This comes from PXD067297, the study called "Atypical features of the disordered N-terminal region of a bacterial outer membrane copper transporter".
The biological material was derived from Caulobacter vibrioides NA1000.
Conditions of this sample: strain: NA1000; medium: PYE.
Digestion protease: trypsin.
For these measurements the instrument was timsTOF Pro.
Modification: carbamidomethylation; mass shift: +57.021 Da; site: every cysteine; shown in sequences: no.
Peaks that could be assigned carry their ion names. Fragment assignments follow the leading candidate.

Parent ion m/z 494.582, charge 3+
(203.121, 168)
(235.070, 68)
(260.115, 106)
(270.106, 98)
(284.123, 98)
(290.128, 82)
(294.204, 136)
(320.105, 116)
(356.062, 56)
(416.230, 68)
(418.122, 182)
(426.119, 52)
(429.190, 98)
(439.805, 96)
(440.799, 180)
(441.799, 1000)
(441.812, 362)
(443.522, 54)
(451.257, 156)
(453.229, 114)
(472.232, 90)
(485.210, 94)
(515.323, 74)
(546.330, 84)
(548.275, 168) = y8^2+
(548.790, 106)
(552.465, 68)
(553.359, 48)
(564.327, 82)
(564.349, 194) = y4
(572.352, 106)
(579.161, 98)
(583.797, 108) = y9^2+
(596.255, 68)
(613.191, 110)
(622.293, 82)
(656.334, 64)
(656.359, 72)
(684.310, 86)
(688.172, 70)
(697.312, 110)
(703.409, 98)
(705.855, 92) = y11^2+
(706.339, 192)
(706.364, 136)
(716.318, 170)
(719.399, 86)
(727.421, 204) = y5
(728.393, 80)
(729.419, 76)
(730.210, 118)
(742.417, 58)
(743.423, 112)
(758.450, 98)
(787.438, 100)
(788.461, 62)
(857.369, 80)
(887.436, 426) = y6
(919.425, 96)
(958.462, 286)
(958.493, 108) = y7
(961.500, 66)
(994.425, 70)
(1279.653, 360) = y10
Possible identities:
1. AMLAHACYIYIR	99%
Modifications: only the fixed ones; Calculated mass: 1480.7319 Da; Explained intensity: 20%; Cleavages seen: 8 of 11; From protein: NADH-quinone oxidoreductase subunit F (nuoF, A0A0H3C9B9); Residues whose order the peaks leave open: I9-R12